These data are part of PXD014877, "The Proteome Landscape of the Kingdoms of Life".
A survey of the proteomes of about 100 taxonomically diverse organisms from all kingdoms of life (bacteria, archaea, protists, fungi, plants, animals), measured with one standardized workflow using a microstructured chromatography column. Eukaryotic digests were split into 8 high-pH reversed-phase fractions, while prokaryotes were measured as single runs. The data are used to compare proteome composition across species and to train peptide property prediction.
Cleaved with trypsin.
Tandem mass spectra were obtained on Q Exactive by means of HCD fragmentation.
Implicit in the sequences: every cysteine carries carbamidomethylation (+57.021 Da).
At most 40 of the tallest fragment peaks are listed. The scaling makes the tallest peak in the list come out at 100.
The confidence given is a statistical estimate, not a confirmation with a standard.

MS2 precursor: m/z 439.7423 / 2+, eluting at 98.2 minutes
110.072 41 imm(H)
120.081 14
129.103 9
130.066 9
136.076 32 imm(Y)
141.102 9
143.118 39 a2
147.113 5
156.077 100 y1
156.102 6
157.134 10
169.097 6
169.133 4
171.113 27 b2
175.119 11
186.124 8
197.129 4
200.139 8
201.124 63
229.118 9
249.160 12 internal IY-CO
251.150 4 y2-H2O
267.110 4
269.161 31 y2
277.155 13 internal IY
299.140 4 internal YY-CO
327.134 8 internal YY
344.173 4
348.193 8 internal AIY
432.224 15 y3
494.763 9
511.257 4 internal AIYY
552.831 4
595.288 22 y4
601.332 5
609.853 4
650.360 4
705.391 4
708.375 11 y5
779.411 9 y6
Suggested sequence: VAIYYLH
Match confidence: almost certain
Calculated mass: 877.4698 Da
Mass error: +0.3 ppm
Explained intensity: 64%
Protein match: Zinc finger protein 512 (ZNF512, A0A8V0Y7S3)
Location: 354-360
Species: Gallus gallus
Neutral mass: 877.470 Da
Peptide ends: one end was not made by the enzyme
Order not fixed by the main ion series: none